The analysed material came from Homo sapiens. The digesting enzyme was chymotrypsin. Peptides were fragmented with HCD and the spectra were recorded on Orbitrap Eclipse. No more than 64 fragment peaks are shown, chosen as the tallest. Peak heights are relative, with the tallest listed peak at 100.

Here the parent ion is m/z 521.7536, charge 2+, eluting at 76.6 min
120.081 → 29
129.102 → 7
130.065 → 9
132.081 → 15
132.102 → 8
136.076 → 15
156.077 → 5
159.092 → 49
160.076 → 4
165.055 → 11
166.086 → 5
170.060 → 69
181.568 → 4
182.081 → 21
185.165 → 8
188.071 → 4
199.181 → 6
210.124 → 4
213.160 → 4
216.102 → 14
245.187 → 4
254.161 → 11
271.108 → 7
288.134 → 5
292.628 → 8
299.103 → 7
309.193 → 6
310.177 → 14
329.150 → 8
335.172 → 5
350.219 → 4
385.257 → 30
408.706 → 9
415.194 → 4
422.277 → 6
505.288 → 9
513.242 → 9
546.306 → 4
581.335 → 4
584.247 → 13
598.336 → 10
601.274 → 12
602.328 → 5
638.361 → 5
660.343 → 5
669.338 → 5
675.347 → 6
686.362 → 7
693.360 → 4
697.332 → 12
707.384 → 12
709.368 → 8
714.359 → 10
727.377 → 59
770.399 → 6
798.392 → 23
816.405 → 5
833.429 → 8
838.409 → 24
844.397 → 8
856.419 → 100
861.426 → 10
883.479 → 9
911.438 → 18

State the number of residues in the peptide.
Residues: 7.

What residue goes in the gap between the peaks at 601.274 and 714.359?
The match is leucine or isoleucine (L/I): gap 113.085, residue mass 113.084.

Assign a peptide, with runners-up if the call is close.
1) WEERIFY (99%)

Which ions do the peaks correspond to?
m/z 120.081: imm(F)
m/z 136.076: imm(Y)
m/z 159.092: imm(W)
m/z 182.081: y1
m/z 288.134: a2
m/z 292.628: b4-NH3++
m/z 329.150: y2
m/z 415.194: int. EER
m/z 513.242: p-NH3++
m/z 546.306: int. ERIF
m/z 584.247: b4-NH3
m/z 598.336: y4
m/z 601.274: b4
m/z 686.362: a5
m/z 697.332: b5-NH3
m/z 709.368: y5-H2O
m/z 714.359: b5
m/z 727.377: y5
m/z 833.429: a6
m/z 838.409: y6-H2O
m/z 844.397: b6-NH3
m/z 856.419: y6
m/z 861.426: b6

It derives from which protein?
Ubiquitin carboxyl-terminal hydrolase CYLD (CYLD, Q9NQC7), residues 16 to 22.

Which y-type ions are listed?
y1, y2, y4, y5 and y6.